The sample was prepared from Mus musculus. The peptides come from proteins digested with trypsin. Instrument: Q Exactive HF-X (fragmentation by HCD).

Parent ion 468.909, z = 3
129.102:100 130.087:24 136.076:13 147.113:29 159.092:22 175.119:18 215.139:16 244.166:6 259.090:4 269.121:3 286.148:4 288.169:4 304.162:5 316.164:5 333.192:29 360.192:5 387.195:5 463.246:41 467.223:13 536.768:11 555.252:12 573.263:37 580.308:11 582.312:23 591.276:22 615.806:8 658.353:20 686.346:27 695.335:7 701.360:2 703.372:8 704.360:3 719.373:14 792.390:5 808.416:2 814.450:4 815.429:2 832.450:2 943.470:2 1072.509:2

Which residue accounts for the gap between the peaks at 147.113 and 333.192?
Here the gap is 186.079, a match for tryptophan (W) with its residue mass of 186.079.

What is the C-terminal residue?
K, lysine.

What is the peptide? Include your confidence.
EREASLKEEWK
Chance of being right: 99%
Alternative assignments: -

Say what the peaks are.
129.102 = y1-H2O | 463.246 = b8-H2O++ | 573.263 = b5 | 333.192 = y2 | 147.113 = y1 | 686.346 = b6 | 130.087 = y1-NH3 | 159.092 = immonium W | 591.276 = y4 | 658.353 = a6 | 719.373 = y5 | 555.252 = b5-H2O | 536.768 = b9++ | 360.192 = y5++ | 316.164 = y2-NH3 | 387.195 = a3 | 814.450 = b7 | 259.090 = int(EE) | 286.148 = b2 | 269.121 = b2-NH3 | 701.360 = y5-H2O | 815.429 = y6-NH3 | 943.470 = b8 | 832.450 = y6
Probable co-eluting peptide: ELSRKPDIYER (3+), giving 175.119 = y1 | 304.162 = y2 | 467.223 = y3 | 580.308 = y4 | 695.335 = y5 | 792.390 = y6